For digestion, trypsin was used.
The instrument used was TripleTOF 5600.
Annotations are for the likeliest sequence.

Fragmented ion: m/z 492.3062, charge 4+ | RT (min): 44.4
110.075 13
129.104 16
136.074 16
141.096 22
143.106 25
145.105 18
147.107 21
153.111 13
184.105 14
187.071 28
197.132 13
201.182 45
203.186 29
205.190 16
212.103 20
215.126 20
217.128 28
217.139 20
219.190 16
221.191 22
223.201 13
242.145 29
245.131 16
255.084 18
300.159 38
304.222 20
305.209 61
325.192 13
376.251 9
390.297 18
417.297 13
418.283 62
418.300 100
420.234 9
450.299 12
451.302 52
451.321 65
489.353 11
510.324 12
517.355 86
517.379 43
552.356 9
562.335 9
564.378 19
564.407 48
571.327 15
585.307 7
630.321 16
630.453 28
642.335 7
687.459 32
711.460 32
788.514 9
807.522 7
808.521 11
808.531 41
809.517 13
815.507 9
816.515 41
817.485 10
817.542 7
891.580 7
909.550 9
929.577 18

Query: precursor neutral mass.
It comes to 1965.196 Da, via (m/z − 1.00728) × 4.

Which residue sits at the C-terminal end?
Lysine, i.e. K.

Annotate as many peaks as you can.
| m/z | ion |
|---|---|
| 451.32 | y1 |
| 564.41 | y2 |
| 711.46 | y3 |
| 808.52 | y4 |
| 909.55 | y5 |
| 418.30 | b1 |
| 517.36 | b2 |
| 630.45 | b3 |
| 687.46 | b4 |
| 816.52 | b5 |
| 929.58 | b6 |
| 891.58 | y5-H2O |
| 510.32 | y6-H2O²⁺ |
| 390.30 | a1 |
| 489.35 | a2 |
| 788.51 | a5 |
| 300.16 | int. LGE |
| 305.21 | cleaved tag |

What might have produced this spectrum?
[+304.2054]-IVLGELQTPFIK[+304.2054], probability 99%